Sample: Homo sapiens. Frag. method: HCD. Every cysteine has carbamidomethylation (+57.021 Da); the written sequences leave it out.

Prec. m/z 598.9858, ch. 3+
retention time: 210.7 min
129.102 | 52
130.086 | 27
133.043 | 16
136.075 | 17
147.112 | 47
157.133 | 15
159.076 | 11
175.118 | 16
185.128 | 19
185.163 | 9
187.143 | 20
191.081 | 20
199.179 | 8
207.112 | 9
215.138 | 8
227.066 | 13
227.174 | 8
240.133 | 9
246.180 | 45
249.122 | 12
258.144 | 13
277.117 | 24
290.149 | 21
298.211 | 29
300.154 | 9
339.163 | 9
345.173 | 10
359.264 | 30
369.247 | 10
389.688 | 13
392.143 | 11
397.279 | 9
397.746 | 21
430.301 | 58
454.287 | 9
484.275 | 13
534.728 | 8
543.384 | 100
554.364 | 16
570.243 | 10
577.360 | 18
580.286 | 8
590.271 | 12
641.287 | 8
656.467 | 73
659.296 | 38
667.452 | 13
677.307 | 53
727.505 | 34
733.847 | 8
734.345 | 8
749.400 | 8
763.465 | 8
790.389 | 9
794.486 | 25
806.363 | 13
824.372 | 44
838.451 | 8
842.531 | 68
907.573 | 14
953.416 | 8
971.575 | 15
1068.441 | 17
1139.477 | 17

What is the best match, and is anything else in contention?
KSETSGSFEDALLAIVK
Assignment confidence: 0.98
Next best: -

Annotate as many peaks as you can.
147.112: y1 +K; 246.180: y2 +V; 359.264: y3 +I; 430.301: y4 +A; 543.384: y5 +L; 656.467: y6 +L; 727.505: y7 +A; 842.531: y8 +D; 971.575: y9 +E; 345.173: b3 +KSE; 590.271: b6 +TSG; 677.307: b7 +S; 824.372: b8 +F; 953.416: b9 +E; 1068.441: b10 +D; 534.728: b10(2+); 1139.477: b11 +A; 570.243: b11(2+); 129.102: y1-H2O; 130.086: y1-NH3; 659.296: b7-H2O; 806.363: b8-H2O; 157.133: int AL-CO; 185.128: int AL; 199.179: int LL-CO; 227.174: int LL; 249.122: int FE-CO; 277.117: int FE; 298.211: int ALL; 300.154: int DAL; 369.247: int ALLA; 392.143: int FED; 397.279: int LAIV

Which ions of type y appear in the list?
y1, y2, y3, y4, y5, y6, y7, y8 and y9.